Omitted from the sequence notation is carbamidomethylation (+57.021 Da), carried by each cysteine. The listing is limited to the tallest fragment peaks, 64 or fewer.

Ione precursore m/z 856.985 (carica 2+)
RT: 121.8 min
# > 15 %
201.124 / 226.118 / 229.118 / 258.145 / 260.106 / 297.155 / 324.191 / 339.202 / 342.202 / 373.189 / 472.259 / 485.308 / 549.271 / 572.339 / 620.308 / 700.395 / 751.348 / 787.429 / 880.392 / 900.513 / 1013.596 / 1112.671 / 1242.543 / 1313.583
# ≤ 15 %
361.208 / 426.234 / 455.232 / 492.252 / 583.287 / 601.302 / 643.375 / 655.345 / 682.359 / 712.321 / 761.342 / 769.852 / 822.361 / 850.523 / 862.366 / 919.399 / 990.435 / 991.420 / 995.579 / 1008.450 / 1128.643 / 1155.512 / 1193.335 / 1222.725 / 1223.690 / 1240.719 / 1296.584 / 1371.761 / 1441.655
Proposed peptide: EVLMQVILSGASPLQK [0.50] / EVLMQVLLSGASPLQK [0.50]
Leucine and isoleucine cannot be told apart here.
Precursor neutral mass: 1711.955 Da
Peak annotations (top candidate):
- 201.124: a2+
- 229.118: b2+
- 258.145: y2-NH3+
- 260.106: internal MQ
- 324.191: b3-H2O+
- 339.202: internal PLQ
- 342.202: b3+
- 373.189: internal LMQ
- 426.234: internal SPLQ
- 455.232: b4-H2O+
- 472.259: internal VLMQ
- 485.308: y4+
- 572.339: y5+
- 583.287: b5-H2O+
- 601.302: b5+
- 643.375: y6+
- 682.359: b6-H2O+
- 700.395: y7+
- 787.429: y8+
- 900.513: y9+
- 1013.596: y10+
- 1112.671: y11+
- 1222.725: y12-H2O+
- 1223.690: y12-NH3+
- 1240.719: y12+
- 1371.761: y13+

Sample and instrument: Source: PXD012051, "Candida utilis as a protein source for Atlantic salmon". Derived from Salmo salar. Conditions of this sample: material: blood plasma. The sample was digested using trypsin. Tandem mass spectra were obtained on Q Exactive.